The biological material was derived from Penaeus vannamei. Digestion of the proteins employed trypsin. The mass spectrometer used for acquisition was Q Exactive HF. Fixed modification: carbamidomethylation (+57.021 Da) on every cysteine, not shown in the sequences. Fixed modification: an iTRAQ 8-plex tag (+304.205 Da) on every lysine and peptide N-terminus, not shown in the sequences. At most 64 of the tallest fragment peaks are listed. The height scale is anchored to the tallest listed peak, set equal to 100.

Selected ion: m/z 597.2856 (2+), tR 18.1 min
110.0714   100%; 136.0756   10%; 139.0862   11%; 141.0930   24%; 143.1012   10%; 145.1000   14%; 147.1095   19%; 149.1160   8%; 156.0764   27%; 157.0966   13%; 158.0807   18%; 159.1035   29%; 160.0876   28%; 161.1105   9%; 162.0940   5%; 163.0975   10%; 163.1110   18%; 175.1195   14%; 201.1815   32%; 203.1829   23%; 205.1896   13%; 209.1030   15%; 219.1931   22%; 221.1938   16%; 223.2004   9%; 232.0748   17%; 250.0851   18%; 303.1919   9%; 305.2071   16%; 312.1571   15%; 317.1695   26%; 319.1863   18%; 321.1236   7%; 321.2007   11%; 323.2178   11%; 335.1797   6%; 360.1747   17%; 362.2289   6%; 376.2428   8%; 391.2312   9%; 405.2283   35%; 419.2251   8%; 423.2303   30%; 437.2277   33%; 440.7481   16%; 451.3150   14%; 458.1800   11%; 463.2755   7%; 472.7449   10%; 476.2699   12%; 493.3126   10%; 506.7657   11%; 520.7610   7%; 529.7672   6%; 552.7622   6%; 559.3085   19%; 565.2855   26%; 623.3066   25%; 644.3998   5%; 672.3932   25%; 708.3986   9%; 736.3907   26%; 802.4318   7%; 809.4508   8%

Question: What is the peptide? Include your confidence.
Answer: GNM(+15.99)IHACA
Chance of being right: 99%

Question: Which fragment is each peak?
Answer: 250.0851 y2 | 321.1236 y3 | 458.1800 y4 | 362.2289 b1 | 476.2699 b2 | 623.3066 b3 | 736.3907 b4 | 437.2277 b5++ | 472.7449 b6++ | 552.7622 b7++ | 232.0748 y2-H2O | 559.3085 b3-CH4SO | 672.3932 b4-CH4SO | 809.4508 b5-CH4SO | 708.3986 a4 | 565.2855 parent-CH4SO++ | 110.0714 Imm-H

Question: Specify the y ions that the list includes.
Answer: y2, y3 and y4.

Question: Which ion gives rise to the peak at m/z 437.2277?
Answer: The annotation at m/z 437.2277 is b5++, which stands for the first 5 residues (GNMIH), charge 2+.